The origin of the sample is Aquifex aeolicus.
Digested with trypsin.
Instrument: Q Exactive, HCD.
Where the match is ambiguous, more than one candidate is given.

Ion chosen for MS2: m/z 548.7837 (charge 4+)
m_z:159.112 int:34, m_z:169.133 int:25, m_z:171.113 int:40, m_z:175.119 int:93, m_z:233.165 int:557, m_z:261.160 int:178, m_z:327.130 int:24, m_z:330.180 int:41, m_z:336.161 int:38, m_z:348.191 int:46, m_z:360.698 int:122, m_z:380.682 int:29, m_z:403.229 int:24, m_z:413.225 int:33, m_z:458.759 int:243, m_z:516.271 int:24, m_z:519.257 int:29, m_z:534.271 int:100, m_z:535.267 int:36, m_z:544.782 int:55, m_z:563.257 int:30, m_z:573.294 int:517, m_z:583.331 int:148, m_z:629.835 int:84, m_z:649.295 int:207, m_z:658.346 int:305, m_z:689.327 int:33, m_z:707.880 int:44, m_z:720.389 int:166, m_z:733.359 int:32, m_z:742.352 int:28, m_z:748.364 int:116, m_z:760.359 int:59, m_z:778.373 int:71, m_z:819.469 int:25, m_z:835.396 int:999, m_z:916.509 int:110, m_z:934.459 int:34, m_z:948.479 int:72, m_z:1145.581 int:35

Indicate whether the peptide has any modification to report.
No, none to report.

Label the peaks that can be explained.
175.119,y1 +R
413.225,y3 +TH
583.331,y5 +GL
720.389,y6 +H
360.698,y6(2+)
916.509,y8 +PV
458.759,y8(2+)
516.271,y9(2+) +D
544.782,y10(2+) +G
1145.581,y11 +G
573.294,y11(2+)
629.835,y12(2+) +I
658.346,y13(2+) +G
707.880,y14(2+) +V
519.257,b5
778.373,b8 +STA
934.459,b10 +VG
689.327,b7-H2O
760.359,b8-H2O
171.113,int(GL)
327.130,int(GGDP)

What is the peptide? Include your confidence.
1) YGLGQSTAVGIGGDPVHGLTHR (prob. 99%)

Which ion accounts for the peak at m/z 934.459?
Peak m/z 934.459 -> b10: the first 10 residues (YGLGQSTAVG), charge 1+.

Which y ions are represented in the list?
y1, y3, y5, y6, y8, y9, y10, y11, y12, y13 and y14.

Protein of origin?
Succinate--CoA ligase [ADP-forming] subunit alpha (sucD, O67547), residues 170 to 191.